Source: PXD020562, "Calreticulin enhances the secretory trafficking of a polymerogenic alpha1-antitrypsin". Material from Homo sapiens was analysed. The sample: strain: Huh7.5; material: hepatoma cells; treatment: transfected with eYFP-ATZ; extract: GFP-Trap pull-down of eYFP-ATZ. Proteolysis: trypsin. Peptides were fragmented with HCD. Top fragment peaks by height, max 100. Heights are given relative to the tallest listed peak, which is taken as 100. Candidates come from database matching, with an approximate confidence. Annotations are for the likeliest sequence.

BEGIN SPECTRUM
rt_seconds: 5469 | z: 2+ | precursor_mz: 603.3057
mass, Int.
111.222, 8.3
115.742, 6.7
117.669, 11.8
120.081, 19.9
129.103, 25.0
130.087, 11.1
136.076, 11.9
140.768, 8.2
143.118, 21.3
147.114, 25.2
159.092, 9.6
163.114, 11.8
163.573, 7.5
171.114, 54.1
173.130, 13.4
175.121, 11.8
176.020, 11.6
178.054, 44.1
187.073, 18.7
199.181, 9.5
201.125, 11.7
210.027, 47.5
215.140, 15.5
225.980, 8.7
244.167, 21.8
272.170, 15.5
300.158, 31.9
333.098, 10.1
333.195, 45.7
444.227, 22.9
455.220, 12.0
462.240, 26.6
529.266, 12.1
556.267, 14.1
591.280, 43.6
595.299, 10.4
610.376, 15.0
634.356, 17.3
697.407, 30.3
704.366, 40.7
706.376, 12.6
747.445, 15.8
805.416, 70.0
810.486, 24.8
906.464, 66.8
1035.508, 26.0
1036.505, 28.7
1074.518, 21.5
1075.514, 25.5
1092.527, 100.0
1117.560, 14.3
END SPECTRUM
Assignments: y1 +K = 147.114 | y2 +W = 333.195 | y3 +E = 462.240 | y4 +E = 591.280 | y5 +L = 704.366 | y6 +T = 805.416 | y7 +T = 906.464 | y8 +E = 1035.508 | y9 +G = 1092.527 | b2 +LG = 171.114 | b3 +E = 300.158 | y1-H2O = 129.103 | y1-NH3 = 130.087 | y3-H2O = 444.227 | y9-H2O = 1074.518 | a2 = 143.118 | int(GE) = 187.073 | int(TL) = 215.140 | W immonium = 159.092 | y8 isotope = 1036.505 | y9-H2O isotope = 1075.514
Rank 1: LGETTLEEWK (near certain)
Modified residues: none | Elemental formula: C54H84N12O19 | Monoisotopic mass: 1204.5976 Da | Bonds covered: 9 of 9 | Species: Homo sapiens | Order not shown by the fragments: none